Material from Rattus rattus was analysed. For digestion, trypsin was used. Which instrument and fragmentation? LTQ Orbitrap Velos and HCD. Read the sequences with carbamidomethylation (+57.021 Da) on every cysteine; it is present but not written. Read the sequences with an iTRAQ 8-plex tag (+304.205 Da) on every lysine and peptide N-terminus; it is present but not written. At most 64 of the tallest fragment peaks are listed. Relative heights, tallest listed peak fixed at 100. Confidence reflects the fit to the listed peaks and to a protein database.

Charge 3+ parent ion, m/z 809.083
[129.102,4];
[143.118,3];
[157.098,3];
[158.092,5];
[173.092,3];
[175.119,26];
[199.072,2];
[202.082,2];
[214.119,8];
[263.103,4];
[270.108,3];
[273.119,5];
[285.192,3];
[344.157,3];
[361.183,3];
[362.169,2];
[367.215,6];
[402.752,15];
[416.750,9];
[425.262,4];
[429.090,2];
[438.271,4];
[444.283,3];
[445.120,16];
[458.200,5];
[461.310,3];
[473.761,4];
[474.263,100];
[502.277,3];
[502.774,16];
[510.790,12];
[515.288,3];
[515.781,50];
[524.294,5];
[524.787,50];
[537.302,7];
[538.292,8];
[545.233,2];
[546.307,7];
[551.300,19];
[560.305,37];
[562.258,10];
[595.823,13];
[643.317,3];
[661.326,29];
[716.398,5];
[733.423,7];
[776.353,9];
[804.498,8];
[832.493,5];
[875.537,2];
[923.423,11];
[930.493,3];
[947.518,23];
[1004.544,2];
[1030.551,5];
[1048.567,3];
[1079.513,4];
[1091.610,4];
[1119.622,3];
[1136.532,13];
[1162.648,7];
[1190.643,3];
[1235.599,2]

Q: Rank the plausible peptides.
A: RGTGGVDTAAVGGVFDVSNADR
Estimated probability: 99%

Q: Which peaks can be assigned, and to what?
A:
- internal-GV-28, 129.10
- internal-GV, 157.10
- y1-17, 158.09
- internal-TA, 173.09
- y1, 175.12
- internal-SN, 202.08
- internal-GGV, 214.12
- internal-FD, 263.10
- y2-17, 273.12
- y3-17, 344.16
- y3, 361.18
- internal-VFD, 362.17
- b5^2, 367.22
- b6^2, 416.75
- y4-17, 458.20
- b1, 461.31
- b7^2, 474.26
- b8-18^2, 515.78
- b8^2, 524.79
- y5-17, 545.23
- b9-18^2, 551.30
- b9^2, 560.31
- y5, 562.26
- b10^2, 595.82
- y6-18, 643.32
- y6, 661.33
- b5-17, 716.40
- b5, 733.42
- y7, 776.35
- a6, 804.50
- b6, 832.49
- y8, 923.42
- b7-17, 930.49
- b7, 947.52
- b8-18, 1030.55
- b8, 1048.57
- y10, 1079.51
- y11, 1136.53
- a10, 1162.65
- b10, 1190.64
- y12, 1235.60

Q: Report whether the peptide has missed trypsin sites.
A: Cleavage did not occur after R1; the total is 1.